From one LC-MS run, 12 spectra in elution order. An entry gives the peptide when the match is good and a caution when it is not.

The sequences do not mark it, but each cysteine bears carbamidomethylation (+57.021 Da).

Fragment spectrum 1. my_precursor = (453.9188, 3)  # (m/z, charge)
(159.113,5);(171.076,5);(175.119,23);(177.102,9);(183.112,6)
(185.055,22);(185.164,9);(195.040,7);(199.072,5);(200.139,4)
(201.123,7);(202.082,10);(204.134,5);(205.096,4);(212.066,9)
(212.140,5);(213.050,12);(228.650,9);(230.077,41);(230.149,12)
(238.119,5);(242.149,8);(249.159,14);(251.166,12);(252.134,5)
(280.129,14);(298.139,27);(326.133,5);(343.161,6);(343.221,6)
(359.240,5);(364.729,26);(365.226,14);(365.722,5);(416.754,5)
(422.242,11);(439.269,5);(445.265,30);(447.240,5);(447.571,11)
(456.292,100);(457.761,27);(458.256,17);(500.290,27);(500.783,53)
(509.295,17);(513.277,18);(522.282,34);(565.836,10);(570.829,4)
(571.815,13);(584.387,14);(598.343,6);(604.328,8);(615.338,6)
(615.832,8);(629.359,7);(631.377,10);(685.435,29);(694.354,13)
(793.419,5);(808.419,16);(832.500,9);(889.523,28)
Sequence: DNIQGFTKPAIR
Chance of being right: 75%
Runners-up: something unlisted (25%)
Precursor neutral mass: 1358.735 Da
Marked peaks:
mz,ion
456.292,y4
500.783,y9-NH3++
230.077,b2
445.265,y8++
685.435,y6
889.523,y8
500.290,y9-H2O++
175.119,y1
509.295,y9++
584.387,y5
213.050,b2-NH3
230.149,int TK
202.082,a2
565.836,y10++
177.102,int GF-CO
212.066,b2-H2O
832.500,y7
228.650,y4++
242.149,int IQ
343.221,y6++
343.161,b3
416.754,y7++
439.269,y4-NH3
359.240,y3
212.140,int TK-H2O
326.133,b3-NH3
205.096,int GF

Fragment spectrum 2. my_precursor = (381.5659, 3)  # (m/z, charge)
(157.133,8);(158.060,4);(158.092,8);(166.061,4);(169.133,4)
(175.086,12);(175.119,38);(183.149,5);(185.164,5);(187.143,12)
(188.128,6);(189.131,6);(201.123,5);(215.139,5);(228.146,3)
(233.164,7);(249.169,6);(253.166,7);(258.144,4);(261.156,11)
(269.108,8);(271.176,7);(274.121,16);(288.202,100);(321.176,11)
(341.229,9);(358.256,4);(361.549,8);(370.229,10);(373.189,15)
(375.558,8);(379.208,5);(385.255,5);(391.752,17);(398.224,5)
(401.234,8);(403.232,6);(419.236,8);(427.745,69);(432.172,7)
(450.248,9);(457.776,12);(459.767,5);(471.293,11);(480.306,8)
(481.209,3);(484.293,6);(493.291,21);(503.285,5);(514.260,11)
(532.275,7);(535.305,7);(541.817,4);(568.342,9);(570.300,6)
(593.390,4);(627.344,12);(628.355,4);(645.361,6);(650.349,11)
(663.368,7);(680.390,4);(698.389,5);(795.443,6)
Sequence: RLARLDELR isolated at M+1
Chance of being right: 55%
Runners-up: RLARLEDLR isolated at M+1 (45%)
These differ by one swap of neighbours.
Precursor neutral mass: 1141.676 Da (M+1 peak)
Marked peaks for the first candidate:
mz,ion
288.202,y2
427.745,b7++
175.119,y1
493.291,y8++
627.344,y5-H2O
514.260,y4-H2O
341.229,b3
158.092,y1-NH3
375.558,prec-NH3+++
419.236,b7-NH3++
480.306,b4-NH3
401.234,y6++
253.166,b2-NH3
271.176,y2-NH3
532.275,y4
484.293,b8++
249.169,b4++
645.361,y5
593.390,b5-NH3
228.146,int AR

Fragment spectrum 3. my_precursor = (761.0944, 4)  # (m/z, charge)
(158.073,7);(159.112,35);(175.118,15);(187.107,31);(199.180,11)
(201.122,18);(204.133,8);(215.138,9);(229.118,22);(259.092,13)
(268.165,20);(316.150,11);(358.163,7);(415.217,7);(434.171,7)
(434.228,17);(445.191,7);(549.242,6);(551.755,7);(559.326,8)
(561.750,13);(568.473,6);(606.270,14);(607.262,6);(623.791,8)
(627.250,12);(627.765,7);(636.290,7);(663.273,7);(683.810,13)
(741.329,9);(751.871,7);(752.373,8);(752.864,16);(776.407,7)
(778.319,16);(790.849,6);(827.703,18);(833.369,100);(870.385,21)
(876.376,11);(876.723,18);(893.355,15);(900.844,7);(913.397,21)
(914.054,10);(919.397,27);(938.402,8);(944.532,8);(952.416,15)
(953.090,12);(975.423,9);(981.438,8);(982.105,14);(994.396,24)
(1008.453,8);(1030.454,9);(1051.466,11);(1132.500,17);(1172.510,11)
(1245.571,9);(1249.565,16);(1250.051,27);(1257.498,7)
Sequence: VSVEEPGNENDKYVDIMKTDGN[Deamidated]GDSAEK
Chance of being right: 50%
Runners-up: VSVEEPGNENDKYVDLMKTDGN[Deamidated]GDSAEK (50%)
These differ only by I and L, which have the same mass.
Precursor neutral mass: 3040.348 Da
Marked peaks for the first candidate:
mz,ion
833.369,y23+++
159.112,a2
187.107,b2
919.397,y25+++
994.396,y10
229.118,int VE
268.165,b3-H2O
201.122,int VE-CO
434.228,y4
778.319,y8
1249.565,y23++
893.355,y9
952.416,y26+++
606.270,y6
683.810,y13++
561.750,y11++
259.092,int EE
1172.510,y21++
876.376,y24+++
316.150,int SVE
741.329,y14++
981.438,y27+++
445.191,int SVEE
415.217,b4
549.242,y5
790.849,y15++

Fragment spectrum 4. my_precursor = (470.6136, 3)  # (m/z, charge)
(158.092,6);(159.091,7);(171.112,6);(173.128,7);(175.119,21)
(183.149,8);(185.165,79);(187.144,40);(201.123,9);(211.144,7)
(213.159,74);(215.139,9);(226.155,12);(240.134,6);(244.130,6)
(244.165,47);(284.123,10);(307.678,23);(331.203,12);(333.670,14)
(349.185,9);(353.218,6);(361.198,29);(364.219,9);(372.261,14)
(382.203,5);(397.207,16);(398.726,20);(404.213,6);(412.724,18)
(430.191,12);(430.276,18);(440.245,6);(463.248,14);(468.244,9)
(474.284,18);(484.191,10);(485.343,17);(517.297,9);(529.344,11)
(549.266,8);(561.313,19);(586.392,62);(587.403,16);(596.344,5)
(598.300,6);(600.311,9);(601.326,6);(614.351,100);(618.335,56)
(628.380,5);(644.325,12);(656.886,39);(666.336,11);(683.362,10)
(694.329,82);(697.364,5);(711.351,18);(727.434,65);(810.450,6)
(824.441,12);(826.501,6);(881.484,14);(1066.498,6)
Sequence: PGTIRGDLAVVVGR
Chance of being right: 90%
Monoisotopic mass: 1408.8150 Da
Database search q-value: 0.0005
Precursor neutral mass: 1408.819 Da
Residues whose order the peaks leave open: T3-D7, V12-G13
Marked peaks:
mz,ion
656.886,y13++
175.119,y1
430.276,y4
397.207,b8-NH3++
881.484,b9
331.203,y3
529.344,y5
349.185,b7++
810.450,b8
158.092,y1-NH3
697.364,b7
628.380,y12++

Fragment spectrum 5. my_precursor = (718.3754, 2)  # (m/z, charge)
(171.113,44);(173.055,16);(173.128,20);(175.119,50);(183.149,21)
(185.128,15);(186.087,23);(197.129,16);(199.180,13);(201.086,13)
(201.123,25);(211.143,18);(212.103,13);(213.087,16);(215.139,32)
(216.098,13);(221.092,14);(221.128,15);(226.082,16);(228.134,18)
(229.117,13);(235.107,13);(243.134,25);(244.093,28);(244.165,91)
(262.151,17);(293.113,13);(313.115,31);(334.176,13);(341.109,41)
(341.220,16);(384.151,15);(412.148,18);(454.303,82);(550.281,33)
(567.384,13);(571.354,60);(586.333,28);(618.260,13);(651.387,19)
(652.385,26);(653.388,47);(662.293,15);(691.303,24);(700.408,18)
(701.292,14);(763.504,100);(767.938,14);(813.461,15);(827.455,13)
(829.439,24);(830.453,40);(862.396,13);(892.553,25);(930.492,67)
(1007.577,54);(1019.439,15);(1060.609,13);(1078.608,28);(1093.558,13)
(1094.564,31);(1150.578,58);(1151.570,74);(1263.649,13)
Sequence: N[Deamidated]GANADEPVLPLPK
Chance of being right: 95%
Monoisotopic mass: 1434.7355 Da
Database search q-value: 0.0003
Precursor neutral mass: 1434.736 Da
Residues whose order the peaks leave open: N1-G2, P8-V9, P11-L12, P13-K14
Marked peaks:
mz,ion
763.504,y7
244.165,y2
454.303,y4
1007.577,y9
341.109,b4-NH3
244.093,b3
1078.608,y10
892.553,y8
412.148,b5-NH3
173.055,b2
226.082,b3-H2O
1060.609,y10-H2O
567.384,y5
216.098,a3

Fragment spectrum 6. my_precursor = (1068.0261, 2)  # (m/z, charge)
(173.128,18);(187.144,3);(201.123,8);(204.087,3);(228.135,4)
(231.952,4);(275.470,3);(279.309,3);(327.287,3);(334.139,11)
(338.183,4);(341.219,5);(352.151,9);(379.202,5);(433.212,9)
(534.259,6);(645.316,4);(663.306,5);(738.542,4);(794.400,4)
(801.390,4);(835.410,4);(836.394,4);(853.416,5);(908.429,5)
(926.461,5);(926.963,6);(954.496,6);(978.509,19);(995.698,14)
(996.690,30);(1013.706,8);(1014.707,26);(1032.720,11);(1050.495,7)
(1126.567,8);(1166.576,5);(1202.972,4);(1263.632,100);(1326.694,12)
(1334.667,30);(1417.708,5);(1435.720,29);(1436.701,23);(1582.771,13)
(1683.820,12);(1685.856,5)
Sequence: SYTVTFTAPSTPSTTNVFGR isolated at M+1
Chance of being right: 99%
Monoisotopic mass: 2133.0378 Da
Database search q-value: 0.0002
Precursor neutral mass: 2134.038 Da (M+1 peak)
Residues whose order the peaks leave open: S1-T3, S10-T11, P12-S13, T14-V17, F18-R20
Marked peaks:
mz,ion
1263.632,y12
1334.667,y13
1435.720,y14
978.509,y9
173.128,int TV-CO
1582.771,y15
1683.820,y16
334.139,b3-H2O
433.212,b4-H2O
352.151,b3
201.123,int TV
534.259,b5-H2O
1417.708,y14-H2O
379.202,y3
1166.576,y11
853.416,b8-H2O
794.400,y7

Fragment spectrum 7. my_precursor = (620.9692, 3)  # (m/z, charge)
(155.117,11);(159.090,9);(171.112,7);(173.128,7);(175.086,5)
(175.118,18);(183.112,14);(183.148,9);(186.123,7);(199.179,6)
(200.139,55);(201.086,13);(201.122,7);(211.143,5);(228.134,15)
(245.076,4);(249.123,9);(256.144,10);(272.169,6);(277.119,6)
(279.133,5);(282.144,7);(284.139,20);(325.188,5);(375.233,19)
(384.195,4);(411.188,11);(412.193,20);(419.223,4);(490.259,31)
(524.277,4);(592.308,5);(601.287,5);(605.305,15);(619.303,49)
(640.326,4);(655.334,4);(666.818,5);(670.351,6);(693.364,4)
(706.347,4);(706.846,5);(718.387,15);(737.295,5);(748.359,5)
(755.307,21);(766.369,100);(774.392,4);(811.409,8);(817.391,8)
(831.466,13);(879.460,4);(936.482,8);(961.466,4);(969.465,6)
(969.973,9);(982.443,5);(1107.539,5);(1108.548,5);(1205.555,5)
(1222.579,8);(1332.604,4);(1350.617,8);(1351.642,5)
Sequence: NLPWQN[Deamidated]GNGLFEDSLR
Chance of being right: 85%
Runners-up: NLPWQNGN[Deamidated]GLFEDSLR (10%)
The site of the modification is ambiguous.
Monoisotopic mass: 1859.8802 Da
Precursor neutral mass: 1859.886 Da
Residues whose order the peaks leave open: N1-L2, G7-N8, S14-L15
Marked peaks for the first candidate:
mz,ion
766.369,y6
200.139,a2
619.303,y5
490.259,y4
284.139,int PW
375.233,y3
175.118,y1
228.134,b2
183.112,int SL-H2O
256.144,int PW-CO
183.148,int LP-CO
249.123,int FE-CO
159.090,Imm-W
936.482,y8
1222.579,y11
1350.617,y12
817.391,y14++
201.122,int SL
173.128,int SL-CO
171.112,int GL
277.119,int FE
601.287,y5-H2O
1108.548,y10 isotope
325.188,b3
748.359,y6-H2O
1107.539,y10
1205.555,y11-NH3
666.818,y12-H2O++
211.143,int LP
982.443,b9
879.460,y7
1332.604,y12-H2O
245.076,int ED

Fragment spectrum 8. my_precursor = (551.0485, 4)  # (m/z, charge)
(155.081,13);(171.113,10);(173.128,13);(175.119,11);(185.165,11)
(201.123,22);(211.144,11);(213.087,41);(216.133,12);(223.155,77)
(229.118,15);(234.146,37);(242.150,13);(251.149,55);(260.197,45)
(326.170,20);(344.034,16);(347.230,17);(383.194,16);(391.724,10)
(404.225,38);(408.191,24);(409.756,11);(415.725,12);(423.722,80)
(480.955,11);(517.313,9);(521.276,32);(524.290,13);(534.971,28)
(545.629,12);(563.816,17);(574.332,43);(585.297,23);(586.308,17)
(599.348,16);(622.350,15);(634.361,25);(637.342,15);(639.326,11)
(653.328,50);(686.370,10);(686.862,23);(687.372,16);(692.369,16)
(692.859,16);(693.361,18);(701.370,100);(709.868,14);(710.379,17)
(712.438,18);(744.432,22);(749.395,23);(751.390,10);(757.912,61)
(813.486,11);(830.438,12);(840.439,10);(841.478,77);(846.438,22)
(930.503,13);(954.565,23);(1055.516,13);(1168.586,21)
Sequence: AAVTPAFAAQFPGLN[Deamidated]GLGLSAAR
Chance of being right: 85%
Runners-up: something unlisted (15%)
Monoisotopic mass: 2200.1641 Da
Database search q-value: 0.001
Precursor neutral mass: 2200.165 Da
Residues whose order the peaks leave open: A1-V3, T4-A9, P12-N15, G16-L17, S20-A22
Marked peaks:
mz,ion
701.370,y14++
574.332,y6
404.225,y4
744.432,y8
693.361,y14-NH3++ isotope
563.816,y12++
692.859,y14-NH3++
692.369,y14-H2O++
637.342,y13++
242.150,b3
175.119,y1
517.313,y5

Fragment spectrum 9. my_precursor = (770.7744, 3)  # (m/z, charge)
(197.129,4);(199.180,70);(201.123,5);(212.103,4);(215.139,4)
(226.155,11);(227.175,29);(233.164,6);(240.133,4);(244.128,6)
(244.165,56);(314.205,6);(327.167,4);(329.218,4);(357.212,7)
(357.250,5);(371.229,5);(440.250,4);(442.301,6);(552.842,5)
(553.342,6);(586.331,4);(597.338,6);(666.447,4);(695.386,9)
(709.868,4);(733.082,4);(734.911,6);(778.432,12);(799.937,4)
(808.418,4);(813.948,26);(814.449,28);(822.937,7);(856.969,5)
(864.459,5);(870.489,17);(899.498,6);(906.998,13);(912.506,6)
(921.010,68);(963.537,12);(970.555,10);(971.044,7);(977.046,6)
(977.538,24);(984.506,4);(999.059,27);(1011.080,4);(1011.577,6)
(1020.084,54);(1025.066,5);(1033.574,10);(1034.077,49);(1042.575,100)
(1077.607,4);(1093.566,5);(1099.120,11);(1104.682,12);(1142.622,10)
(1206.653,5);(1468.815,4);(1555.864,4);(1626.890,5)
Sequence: none found
Precursor neutral mass: 2309.301 Da

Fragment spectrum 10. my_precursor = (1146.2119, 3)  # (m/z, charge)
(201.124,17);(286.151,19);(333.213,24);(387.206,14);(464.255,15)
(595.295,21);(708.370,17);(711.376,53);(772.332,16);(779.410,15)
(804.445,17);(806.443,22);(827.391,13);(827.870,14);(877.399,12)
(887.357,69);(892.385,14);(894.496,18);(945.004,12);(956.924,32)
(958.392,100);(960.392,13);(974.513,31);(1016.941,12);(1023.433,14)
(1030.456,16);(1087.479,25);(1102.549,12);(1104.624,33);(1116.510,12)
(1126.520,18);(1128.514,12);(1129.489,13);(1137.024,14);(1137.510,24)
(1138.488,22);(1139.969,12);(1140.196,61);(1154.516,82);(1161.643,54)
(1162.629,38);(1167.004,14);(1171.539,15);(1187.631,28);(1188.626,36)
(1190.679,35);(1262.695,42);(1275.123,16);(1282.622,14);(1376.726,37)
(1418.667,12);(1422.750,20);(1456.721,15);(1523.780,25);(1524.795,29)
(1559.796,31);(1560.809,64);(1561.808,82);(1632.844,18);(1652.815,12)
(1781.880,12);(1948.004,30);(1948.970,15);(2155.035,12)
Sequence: SRPMEEDAPVK[Carbamyl]NEEEEFNTGPLSVLMMSVK
Chance of being right: 40%
Runners-up: something unlisted (60%)
Precursor neutral mass: 3435.614 Da
Marked peaks:
mz,ion
1140.196,prec-H2O+++
1161.643,y11
1262.695,y12
1376.726,y13
1104.624,y10
1524.795,y14 isotope
1523.780,y14
333.213,y3
1138.488,b19++
595.295,y5
894.496,y8
708.370,y6
464.255,y4
1167.004,b20++
1129.489,b19-H2O++
1652.815,y15
1781.880,y16
1418.667,y25++

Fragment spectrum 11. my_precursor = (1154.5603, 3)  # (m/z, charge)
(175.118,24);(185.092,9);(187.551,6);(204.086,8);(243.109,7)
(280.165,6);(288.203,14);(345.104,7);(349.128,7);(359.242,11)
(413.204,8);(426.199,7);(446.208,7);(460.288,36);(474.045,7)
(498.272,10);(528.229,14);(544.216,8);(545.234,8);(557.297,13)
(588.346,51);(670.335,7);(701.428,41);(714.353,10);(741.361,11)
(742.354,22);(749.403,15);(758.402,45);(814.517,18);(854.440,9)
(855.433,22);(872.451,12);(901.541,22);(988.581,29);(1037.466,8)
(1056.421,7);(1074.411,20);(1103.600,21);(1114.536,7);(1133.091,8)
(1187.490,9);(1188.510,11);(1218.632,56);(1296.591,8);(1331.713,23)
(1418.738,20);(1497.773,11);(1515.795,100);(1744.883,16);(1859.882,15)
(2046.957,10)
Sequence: LENSLMAIGGQWDSVDGGDPSLDDSSLIQTALR isolated at M+1
Chance of being right: 99%
Monoisotopic mass: 3459.6464 Da
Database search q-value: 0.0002
Precursor neutral mass: 3460.659 Da (M+1 peak)
Residues whose order the peaks leave open: L1-L5, M6-I8, G9-Q11, W12-V15, G17-D19
Marked peaks:
mz,ion
1515.795,y14
1218.632,y11
588.346,y5
758.402,y14++
701.428,y6
460.288,y4
988.581,y9
175.118,y1
1331.713,y12
855.433,b8-NH3
901.541,y8
742.354,b7-NH3
1103.600,y10
1418.738,y13
814.517,y7
1744.883,y17
1859.882,y18
749.403,y14-H2O++
528.229,int PSLDD
288.203,y2
557.297,b5
872.451,b8
1497.773,y14-H2O
741.361,b7-H2O
359.242,y3
185.092,int PS
854.440,b8-H2O
413.204,int DPSL
426.199,b4-H2O
345.104,int DGGD
1114.536,b11
243.109,int GGQ
446.208,int NSLM

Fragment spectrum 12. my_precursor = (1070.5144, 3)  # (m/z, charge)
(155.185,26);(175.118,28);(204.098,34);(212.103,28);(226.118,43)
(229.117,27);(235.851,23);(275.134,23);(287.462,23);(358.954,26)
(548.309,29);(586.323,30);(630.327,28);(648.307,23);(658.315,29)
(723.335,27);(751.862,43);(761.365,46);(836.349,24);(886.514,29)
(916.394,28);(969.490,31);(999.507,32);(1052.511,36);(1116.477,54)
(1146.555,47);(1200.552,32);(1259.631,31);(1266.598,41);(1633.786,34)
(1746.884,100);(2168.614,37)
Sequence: VDNVYGDRNLICTLLPVSQM[Oxidation]VEEEAAANA isolated at M+2
Chance of being right: 80%
Runners-up: something unlisted (20%)
Precursor neutral mass: 3208.521 Da (M+2 peak)
Marked peaks:
mz,ion
1746.884,b15
1146.555,b10
751.862,b13-H2O++
204.098,y2
1633.786,b14
1259.631,b11
630.327,b11++
648.307,b6
275.134,y3

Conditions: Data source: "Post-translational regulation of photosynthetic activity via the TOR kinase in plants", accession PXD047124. Species: Nicotiana benthamiana. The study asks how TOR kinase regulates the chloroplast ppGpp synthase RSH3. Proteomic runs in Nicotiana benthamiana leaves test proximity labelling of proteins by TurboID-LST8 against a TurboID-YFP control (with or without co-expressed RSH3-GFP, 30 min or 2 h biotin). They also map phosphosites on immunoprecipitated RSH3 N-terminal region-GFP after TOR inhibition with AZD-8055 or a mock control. Sample conditions: material: leaf. The digesting enzyme was trypsin. Setup: Q Exactive, HCD.